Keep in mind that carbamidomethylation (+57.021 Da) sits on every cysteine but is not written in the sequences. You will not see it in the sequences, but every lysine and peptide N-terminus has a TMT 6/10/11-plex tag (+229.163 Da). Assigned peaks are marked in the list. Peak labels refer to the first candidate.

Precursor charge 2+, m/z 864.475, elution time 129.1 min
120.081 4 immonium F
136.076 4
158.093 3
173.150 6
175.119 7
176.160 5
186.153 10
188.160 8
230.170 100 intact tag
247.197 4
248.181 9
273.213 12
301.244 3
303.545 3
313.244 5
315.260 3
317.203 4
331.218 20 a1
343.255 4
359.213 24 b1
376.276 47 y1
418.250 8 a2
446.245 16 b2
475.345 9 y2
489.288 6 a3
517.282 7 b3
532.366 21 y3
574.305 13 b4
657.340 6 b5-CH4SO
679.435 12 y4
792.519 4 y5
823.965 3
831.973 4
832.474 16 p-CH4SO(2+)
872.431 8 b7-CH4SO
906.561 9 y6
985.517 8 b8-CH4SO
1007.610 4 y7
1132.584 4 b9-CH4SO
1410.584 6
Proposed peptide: ESAGM[+15.9949]TNLFGVK, near certain, 99%
PTMs: oxidation on M5
Formula: C70[13C]8H128N16[15N]2O23S
Monoisotopic mass: 1726.9330 Da
Share of listed intensity explained: 77%
Backbone bonds with an ion: 11 of 11
Source protein: Fe/B12 periplasmic-binding domain-containing protein (EMIHUDRAFT_54552, R1EBU0)
Taxon: Emiliania huxleyi

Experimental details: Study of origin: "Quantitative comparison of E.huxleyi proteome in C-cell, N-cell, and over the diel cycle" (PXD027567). The sample was sourced from Emiliania huxleyi. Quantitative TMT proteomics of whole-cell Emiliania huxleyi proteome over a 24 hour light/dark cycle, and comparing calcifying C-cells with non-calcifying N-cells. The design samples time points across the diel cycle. Protein digestion was performed with trypsin. Acquisition: HCD on Q Exactive HF.